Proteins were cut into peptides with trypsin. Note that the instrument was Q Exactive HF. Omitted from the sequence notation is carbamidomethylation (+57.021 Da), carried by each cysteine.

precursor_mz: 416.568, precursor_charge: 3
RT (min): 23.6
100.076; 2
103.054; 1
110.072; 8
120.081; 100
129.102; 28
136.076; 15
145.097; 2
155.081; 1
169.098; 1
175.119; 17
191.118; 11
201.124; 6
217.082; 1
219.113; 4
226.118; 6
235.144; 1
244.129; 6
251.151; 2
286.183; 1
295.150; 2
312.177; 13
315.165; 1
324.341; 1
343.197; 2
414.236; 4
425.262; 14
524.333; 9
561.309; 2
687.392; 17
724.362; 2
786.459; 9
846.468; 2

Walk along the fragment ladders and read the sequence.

The neutral mass of the precursor (m/z 416.568, 3+) is 1246.682 Da.

y series, read from the C-terminus, starting from water plus a proton (19.018):
y1 175.119: +156.101 = R
y2 312.177: +137.058 = H
y3 425.262: +113.085 = L/I
y4 524.333: +99.071 = V
y5 687.392: +163.059 = Y
y6 786.459: +99.067 = V
Gap from the last y ion to MH+: 461.23 = a gap that this step does not resolve

b series, N-terminal residue first, counted from a proton (1.007):
b2 219.113: +218.106 = a gap (could be A + F, in either order)
b? 561.309: +342.196 = a gap (could be R + W, in either order)
b? 724.362: +163.053 = Y

The complement of y 786.459 lies 243.12 from b 219.113: a gap (could be D + K, or R + S, in either order)

Putting the steps together: [gap 218.106][gap 243.12]VYVLHR. This is not a full sequence. L = Leu or Ile.

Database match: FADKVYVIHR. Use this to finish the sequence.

- FA: calculated 218.106, observed 218.106
- DK: calculated 243.122, observed 243.12
Its calculated mass is 1246.682 Da, and the precursor gives 1246.682.

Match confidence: 99%
Peak annotations:
* 110.072 = imm. H
* 120.081 = imm. F
* 136.076 = imm. Y
* 175.119 = y1+
* 191.118 = a2+
* 219.113 = b2+
* 244.129 = int. DK
* 251.151 = int. IH
* 295.150 = y2-NH3+
* 312.177 = y2+
* 315.165 = int. ADK
* 343.197 = int. DKV
* 414.236 = int. ADKV
* 425.262 = y3+
* 524.333 = y4+
* 561.309 = b5+
* 687.392 = y5+
* 724.362 = b6+
* 786.459 = y6+